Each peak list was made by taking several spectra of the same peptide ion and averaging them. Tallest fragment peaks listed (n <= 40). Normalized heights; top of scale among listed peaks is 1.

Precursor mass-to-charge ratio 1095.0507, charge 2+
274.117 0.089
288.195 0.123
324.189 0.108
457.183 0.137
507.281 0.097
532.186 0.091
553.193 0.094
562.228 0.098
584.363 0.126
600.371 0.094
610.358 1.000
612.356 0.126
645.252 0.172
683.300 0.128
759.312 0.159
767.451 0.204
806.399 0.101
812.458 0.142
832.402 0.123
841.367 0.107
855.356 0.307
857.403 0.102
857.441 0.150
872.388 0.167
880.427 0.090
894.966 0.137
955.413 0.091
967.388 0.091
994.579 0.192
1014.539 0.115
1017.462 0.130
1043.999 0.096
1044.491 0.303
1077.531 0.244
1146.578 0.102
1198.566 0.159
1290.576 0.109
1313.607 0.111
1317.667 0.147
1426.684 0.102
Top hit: GPDMMLNLTTTTTTTPPQLR (confidence 0.90)
Molecular formula: C92H157N25O32S2; Monoisotopic mass: 2188.0868 Da; Explained intensity: 42%; Bonds covered: 9 of 19
Assignments:
- 288.195: y(2)
- 532.186: b(5)
- 610.358: y(5)
- 645.252: b(6)
- 759.312: b(7)
- 812.458: y(7)
- 855.356: b(8)-NH3
- 872.388: b(8)
- 894.966: y(16)++
- 955.413: b(9)-H2O
- 1014.539: y(9)
- 1317.667: y(12)

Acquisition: The sample under study is from Zea mays. Dissociation method: CID.